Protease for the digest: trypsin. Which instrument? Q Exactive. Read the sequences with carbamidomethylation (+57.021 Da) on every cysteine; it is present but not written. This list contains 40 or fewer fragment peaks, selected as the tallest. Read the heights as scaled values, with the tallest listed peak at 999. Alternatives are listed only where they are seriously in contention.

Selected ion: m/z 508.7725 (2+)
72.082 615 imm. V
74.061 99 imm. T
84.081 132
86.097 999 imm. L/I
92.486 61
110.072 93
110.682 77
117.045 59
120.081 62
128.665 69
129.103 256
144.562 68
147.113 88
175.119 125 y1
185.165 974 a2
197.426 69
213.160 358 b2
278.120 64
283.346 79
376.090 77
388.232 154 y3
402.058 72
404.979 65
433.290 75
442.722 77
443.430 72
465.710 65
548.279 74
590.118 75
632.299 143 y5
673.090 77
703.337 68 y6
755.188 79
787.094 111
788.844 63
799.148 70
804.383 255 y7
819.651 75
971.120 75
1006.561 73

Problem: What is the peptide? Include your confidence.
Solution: LVTAEDVNR
Reliability: 0.99
Could also be: none found